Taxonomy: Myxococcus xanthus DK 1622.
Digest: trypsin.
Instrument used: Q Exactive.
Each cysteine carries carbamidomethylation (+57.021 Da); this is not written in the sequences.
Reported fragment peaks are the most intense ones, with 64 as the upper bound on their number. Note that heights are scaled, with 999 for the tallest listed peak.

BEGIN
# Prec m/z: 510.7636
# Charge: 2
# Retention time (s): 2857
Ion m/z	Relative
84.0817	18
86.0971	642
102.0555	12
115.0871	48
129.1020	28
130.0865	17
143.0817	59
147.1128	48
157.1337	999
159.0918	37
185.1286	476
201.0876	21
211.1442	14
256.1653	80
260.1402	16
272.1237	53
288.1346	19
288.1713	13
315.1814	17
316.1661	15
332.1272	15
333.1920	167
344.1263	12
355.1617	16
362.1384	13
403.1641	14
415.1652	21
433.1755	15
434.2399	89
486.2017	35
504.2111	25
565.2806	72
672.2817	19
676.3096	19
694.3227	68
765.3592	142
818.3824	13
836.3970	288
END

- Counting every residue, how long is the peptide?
  Peptide length = 9 residues.

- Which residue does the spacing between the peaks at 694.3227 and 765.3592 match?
  Here the gap is 71.0365, a match for alanine (A) with its residue mass of 71.0371.

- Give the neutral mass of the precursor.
  1019.513 Da. Working: subtract the proton mass 1.00728 from the m/z, then multiply by 2.

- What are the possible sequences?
  * ALAAEMTWK, 99%

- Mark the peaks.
  147.1128 -> y1 +K | 333.1920 -> y2 +W | 434.2399 -> y3 +T | 565.2806 -> y4 +M | 694.3227 -> y5 +E | 765.3592 -> y6 +A | 836.3970 -> y7 +A | 185.1286 -> b2 +AL | 256.1653 -> b3 +A | 129.1020 -> y1-H2O | 130.0865 -> y1-NH3 | 315.1814 -> y2-H2O | 316.1661 -> y2-NH3 | 676.3096 -> y5-H2O | 818.3824 -> y7-H2O | 157.1337 -> a2 | 115.0871 -> int(AA-CO) | 143.0817 -> int(AA) | 201.0876 -> int(AE) | 260.1402 -> int(TW-CO) | 272.1237 -> int(AAE) | 288.1346 -> int(TW) | 332.1272 -> int(AEM) | 344.1263 -> int(EMT-H2O) | 362.1384 -> int(EMT) | 403.1641 -> int(AAEM) | 433.1755 -> int(AEMT) | 84.0817 -> immonium K-NH3 | 86.0971 -> immonium L/I | 102.0555 -> immonium E | 159.0918 -> immonium W

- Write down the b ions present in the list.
  b2 and b3.

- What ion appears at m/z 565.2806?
  Ion y4 is the peak at m/z 565.2806: the last 4 residues (MTWK), charge 1+.